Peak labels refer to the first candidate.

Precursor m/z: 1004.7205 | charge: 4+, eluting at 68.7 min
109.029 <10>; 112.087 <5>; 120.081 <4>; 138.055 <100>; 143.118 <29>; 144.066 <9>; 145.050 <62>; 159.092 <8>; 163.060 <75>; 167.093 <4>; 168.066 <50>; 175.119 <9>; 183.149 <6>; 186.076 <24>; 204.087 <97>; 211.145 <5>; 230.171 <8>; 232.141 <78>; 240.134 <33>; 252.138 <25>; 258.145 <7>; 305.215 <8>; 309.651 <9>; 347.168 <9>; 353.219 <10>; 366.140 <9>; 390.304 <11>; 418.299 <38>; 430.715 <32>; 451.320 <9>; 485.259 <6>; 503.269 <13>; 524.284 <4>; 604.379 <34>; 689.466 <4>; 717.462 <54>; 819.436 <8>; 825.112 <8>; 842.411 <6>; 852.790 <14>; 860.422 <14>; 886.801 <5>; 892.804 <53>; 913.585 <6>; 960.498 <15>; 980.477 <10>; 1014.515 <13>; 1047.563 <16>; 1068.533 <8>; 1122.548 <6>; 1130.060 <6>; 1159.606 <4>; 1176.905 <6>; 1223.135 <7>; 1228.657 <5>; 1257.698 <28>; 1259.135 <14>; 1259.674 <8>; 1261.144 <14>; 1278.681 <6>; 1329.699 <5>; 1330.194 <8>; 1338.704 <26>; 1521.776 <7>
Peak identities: 138.055: HexNAc fragment, 204.087: HexNAc, 232.141: y2, 717.462: b3, 892.804: Y1³⁺, 168.066: HexNAc-2H2O, 418.299: b1, 604.379: b2, 430.715: y7²⁺, 1338.704: Y1²⁺, 252.138: y4²⁺, 186.076: HexNAc-H2O, 960.498: Y2³⁺, 860.422: y7, 1014.515: Y3³⁺, 503.269: y4, 390.304: a1, 144.066: HexNAc fragment, 366.140: HexHexNAc, 309.651: y5²⁺, 175.119: y1, 347.168: y3, 1068.533: Y4³⁺, 159.092: imm. W, 825.112: Y0³⁺, 305.215: intact tag, 1122.548: Y5³⁺, 913.585: b5, 183.149: int(LP-CO), 842.411: y7-H2O, 485.259: y4-H2O, 112.087: imm. R-NH3, 211.145: int(LP), 689.466: a3
Matches:
1. [TMTpro]-LWLPVN[Glycan:HexNAc2Hex7]LTWADLEDRDGR selected as M+2: probable, 90%
Theoretical neutral mass: 4012.8371 Da | Matched intensity: 65% | Cleavages seen: 10 of 17 | Species: Homo sapiens | Precursor neutral mass: 4014.853 Da (M+2 peak) | Order taken from the database: P4-V5, N6-D11, L12-E13

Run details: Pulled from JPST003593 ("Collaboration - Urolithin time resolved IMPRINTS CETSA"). Sample source (organism): Homo sapiens. Sample details: strain: HEK293; material: cells; fraction: 18. Digestion of the proteins employed trypsin. Spectra were acquired by HCD fragmentation; the instrument was Q Exactive.